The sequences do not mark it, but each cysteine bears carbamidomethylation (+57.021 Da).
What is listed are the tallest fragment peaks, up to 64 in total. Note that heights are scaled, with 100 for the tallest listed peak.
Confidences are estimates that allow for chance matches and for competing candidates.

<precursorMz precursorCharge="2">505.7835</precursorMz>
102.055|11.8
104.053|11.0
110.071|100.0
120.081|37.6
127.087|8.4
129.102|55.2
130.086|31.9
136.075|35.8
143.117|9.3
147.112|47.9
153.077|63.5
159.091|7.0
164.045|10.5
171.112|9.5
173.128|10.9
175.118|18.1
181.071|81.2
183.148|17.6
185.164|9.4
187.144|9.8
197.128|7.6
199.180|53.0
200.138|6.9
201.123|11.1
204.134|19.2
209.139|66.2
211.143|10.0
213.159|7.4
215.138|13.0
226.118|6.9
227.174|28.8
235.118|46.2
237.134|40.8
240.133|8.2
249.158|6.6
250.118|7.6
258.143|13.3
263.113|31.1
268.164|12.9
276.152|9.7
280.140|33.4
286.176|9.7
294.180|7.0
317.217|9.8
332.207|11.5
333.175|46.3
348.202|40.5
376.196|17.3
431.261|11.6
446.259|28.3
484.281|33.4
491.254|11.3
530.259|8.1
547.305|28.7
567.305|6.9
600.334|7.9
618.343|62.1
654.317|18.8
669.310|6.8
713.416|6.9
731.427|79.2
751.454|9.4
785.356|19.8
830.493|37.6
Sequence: [Carbamyl]-HVLATLGEK - 90%
Modifications: carbamylation on the N-terminus
Monoisotopic mass: 1009.5556 Da
Precursor mass error: -3.2 ppm
Matched intensity: 54%
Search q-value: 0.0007
Observed mass: 1009.552 Da
Stretches of unproven order: none
Marked peaks:
102.055|11.8 imm E
104.053|11.0 ?
110.071|100.0 imm H
120.081|37.6 ?
127.087|8.4 ?
129.102|55.2 y1-H2O
130.086|31.9 y1-NH3
136.075|35.8 ?
143.117|9.3 internal LG-CO
147.112|47.9 y1
153.077|63.5 a1
159.091|7.0 ?
164.045|10.5 ?
171.112|9.5 internal LG
173.128|10.9 ?
175.118|18.1 ?
181.071|81.2 b1
183.148|17.6 ?
185.164|9.4 internal VL-CO
187.144|9.8 internal TL-CO
197.128|7.6 internal TL-H2O
199.180|53.0 ?
200.138|6.9 ?
201.123|11.1 ?
204.134|19.2 ?
209.139|66.2 ?
211.143|10.0 ?
213.159|7.4 internal VL
215.138|13.0 internal TL
226.118|6.9 ?
227.174|28.8 ?
235.118|46.2 ?
237.134|40.8 ?
240.133|8.2 ?
249.158|6.6 ?
250.118|7.6 ?
258.143|13.3 y2-H2O
263.113|31.1 ?
268.164|12.9 internal LAT-H2O
276.152|9.7 y2
280.140|33.4 b2
286.176|9.7 internal LAT
294.180|7.0 ?
317.217|9.8 ?
332.207|11.5 ?
333.175|46.3 y3
348.202|40.5 ?
376.196|17.3 ?
431.261|11.6 ?
446.259|28.3 y4
484.281|33.4 ?
491.254|11.3 ?
530.259|8.1 ?
547.305|28.7 y5
567.305|6.9 ?
600.334|7.9 y6-H2O
618.343|62.1 y6
654.317|18.8 ?
669.310|6.8 ?
713.416|6.9 y7-H2O
731.427|79.2 y7
751.454|9.4 ?
785.356|19.8 ?
830.493|37.6 y8

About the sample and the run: Species listed for the study: Mycobacterium tuberculosis and Homo sapiens. Recorded for this sample: extract: FASP tryptic digest. The proteins underwent trypsin digestion. MS instrument: Q Exactive | fragmentation: HCD.